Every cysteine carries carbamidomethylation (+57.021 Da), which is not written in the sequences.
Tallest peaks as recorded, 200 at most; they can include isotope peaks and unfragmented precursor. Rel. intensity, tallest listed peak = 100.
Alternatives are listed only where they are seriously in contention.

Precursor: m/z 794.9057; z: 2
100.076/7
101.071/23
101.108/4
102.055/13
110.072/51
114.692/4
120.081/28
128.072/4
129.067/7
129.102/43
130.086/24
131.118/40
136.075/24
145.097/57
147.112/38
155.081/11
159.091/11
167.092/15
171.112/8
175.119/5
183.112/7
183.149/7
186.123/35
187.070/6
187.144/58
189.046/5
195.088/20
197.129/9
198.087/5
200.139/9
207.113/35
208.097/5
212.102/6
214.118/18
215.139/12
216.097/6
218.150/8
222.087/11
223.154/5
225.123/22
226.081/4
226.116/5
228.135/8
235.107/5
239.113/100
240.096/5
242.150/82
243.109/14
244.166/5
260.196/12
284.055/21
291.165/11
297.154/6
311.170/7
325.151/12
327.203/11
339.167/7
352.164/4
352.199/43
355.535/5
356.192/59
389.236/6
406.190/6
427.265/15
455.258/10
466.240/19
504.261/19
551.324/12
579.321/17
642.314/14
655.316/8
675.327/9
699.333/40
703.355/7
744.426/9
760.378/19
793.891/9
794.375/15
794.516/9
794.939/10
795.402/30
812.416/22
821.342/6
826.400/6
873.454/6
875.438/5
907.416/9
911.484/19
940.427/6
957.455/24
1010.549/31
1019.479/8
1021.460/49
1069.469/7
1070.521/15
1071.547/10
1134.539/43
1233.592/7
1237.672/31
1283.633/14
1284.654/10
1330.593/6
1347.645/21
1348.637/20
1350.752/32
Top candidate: LQNVLNM(ox)GAQDELK (confidence 99%)
Modified residues: oxidation on M7; Elemental formula: C66H113N19O24S; Error: +2.6 ppm; Explained intensity: 32%; Neutral mass: 1587.797 Da; Residues whose order the peaks leave open: L1-Q2, A9-Q10
Explained peaks:
242.15  b2
356.19  b3
1021.46  y9
129.10  y1-H2O
1134.54  y10
147.11  y1
130.09  y1-NH3
957.46  y9-CH4SO
101.07  immonium Q
225.12  b2-NH3
1347.65  y12
504.26  y4
760.38  y7
427.27  a4
102.06  immonium E
551.32  b5-NH3
260.20  y2
327.20  int(NVL)
455.26  b4
907.42  y8
703.36  y6
1233.59  y11
339.17  b3-NH3
389.24  y3
101.11  immonium K

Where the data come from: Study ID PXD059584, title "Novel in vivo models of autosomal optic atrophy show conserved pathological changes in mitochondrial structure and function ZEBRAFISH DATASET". Taxon: Danio rerio. Sample conditions: material: larval heads. Digestion of the proteins employed trypsin. The peptides were measured on Q Exactive. Charge deconvolution was applied to those fragments whose charge was readable.